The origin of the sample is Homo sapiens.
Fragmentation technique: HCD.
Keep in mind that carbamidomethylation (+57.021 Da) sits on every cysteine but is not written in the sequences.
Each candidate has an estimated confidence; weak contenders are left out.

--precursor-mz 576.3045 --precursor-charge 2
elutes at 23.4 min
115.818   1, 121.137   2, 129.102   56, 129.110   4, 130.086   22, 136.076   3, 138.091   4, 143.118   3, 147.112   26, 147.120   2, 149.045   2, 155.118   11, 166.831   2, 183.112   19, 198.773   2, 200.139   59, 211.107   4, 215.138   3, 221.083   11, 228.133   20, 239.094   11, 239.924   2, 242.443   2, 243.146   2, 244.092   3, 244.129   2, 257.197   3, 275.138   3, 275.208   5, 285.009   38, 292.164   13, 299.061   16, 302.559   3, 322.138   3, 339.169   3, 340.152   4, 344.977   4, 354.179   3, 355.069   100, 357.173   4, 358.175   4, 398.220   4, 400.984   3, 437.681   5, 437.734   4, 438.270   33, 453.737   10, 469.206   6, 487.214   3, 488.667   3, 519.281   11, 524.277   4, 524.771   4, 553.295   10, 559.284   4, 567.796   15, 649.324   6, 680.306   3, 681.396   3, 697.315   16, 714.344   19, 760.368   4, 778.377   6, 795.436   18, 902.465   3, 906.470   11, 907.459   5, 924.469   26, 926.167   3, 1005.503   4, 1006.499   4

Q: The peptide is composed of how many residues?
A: Residues: 9.

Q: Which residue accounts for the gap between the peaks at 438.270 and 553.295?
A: Here the gap is 115.025, a match for aspartate (D) with its residue mass of 115.027.

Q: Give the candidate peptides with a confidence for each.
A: NLENKDYKK, probability 0.99

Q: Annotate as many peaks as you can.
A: 147.112 y1; 275.208 y2; 438.270 y3; 553.295 y4; 681.396 y5; 795.436 y6; 398.220 y6 2+; 924.469 y7; 519.281 y8 2+; 228.133 b2; 357.173 b3; 714.344 b6; 1005.503 b8; 129.102 y1-H2O; 130.086 y1-NH3; 257.197 y2-H2O; 906.470 y7-H2O; 907.459 y7-NH3; 453.737 y7-H2O 2+; 211.107 b2-NH3; 339.169 b3-H2O; 340.152 b3-NH3; 697.315 b6-NH3; 200.139 a2; 567.796 precursor-NH3 2+; 243.146 int NK; 244.092 int EN; 244.129 int KD; 292.164 int YK; 487.214 int ENKD; 136.076 imm Y; 1006.499 b8 M+1

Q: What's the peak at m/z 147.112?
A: At m/z 147.112 the ion is y1, which denotes the last residue (K), charge 1+.

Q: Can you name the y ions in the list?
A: y1, y2, y3, y4, y5, y6, y7 and y8.

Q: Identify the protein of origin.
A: Bifunctional glutamate/proline--tRNA ligase (EPRS1, P07814), residues 595 to 603.

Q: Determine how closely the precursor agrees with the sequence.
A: The error is -3.3 ppm relative to the theoretical m/z of 576.3064.